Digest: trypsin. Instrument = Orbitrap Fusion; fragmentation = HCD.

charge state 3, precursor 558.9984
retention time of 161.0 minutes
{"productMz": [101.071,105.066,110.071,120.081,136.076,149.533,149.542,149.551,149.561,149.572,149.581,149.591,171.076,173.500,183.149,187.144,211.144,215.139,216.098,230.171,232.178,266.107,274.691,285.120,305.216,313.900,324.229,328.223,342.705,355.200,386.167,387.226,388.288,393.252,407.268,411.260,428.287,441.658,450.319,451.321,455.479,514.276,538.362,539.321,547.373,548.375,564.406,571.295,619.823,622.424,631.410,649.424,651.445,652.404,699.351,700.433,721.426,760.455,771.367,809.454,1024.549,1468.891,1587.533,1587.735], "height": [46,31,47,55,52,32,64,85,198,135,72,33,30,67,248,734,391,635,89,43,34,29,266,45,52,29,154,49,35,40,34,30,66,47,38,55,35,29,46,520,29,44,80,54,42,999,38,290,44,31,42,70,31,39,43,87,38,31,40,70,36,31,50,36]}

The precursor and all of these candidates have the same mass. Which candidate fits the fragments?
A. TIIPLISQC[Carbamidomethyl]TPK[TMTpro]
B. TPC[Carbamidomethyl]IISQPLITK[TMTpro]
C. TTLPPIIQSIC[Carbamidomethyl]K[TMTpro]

Which one? A, TIIPLISQC[Carbamidomethyl]TPK[TMTpro]. Count of matched b and y ions: 10 for A, 1 for B and 1 for C.

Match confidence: 0.99
Fragment assignments: {"y1": 451.321, "y2": 548.375, "y2²⁺": 274.691, "y3": 649.424, "y4": 809.454, "y6": 1024.549, "b2": 215.139, "b3": 328.223, "b5": 538.362, "b6": 651.445, "y3-H2O": 631.410, "b4-H2O": 407.268, "a2": 187.144, "int(IP-CO)": 183.149, "int(IP)": 211.144, "int(SQ)": 216.098, "int(IIP)": 324.229, "int(PLIS)": 411.260, "int(PLISQ)": 539.321, "int(PLISQC[Carbamidomethyl])": 699.351, "imm(Q)": 101.071, "tag ion": 305.216}